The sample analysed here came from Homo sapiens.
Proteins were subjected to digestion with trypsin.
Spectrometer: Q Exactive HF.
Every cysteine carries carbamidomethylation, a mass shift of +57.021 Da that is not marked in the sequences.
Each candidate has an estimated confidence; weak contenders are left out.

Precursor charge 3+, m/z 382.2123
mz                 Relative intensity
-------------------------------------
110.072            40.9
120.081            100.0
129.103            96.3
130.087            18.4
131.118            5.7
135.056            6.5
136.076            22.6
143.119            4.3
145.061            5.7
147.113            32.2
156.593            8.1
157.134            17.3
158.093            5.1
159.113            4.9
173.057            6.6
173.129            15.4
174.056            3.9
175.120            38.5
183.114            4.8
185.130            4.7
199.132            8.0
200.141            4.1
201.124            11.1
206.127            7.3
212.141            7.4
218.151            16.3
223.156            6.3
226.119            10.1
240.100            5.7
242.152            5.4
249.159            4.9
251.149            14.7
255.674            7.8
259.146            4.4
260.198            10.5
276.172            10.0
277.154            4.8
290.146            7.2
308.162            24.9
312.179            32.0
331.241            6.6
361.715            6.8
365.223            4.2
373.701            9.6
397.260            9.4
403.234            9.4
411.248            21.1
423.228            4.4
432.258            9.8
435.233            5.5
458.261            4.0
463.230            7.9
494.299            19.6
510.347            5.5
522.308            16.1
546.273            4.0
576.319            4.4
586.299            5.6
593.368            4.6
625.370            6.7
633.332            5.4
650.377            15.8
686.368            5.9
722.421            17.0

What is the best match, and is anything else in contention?
1) FKM[Oxidation]PDLHLK	very strong, 99%

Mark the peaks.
{"147.11": "y1", "260.20": "y2", "397.26": "y3", "199.13": "y3(2+)", "510.35": "y4", "255.67": "y4(2+)", "625.37": "y5", "722.42": "y6", "361.72": "y6(2+)", "435.23": "y7(2+)", "276.17": "b2", "129.10": "y1-H2O", "130.09": "y1-NH3", "403.23": "y7-CH4SO(2+)", "259.15": "b2-NH3", "463.23": "internal-PDLH", "576.32": "internal-PDLHL", "110.07": "imm H", "120.08": "imm F"}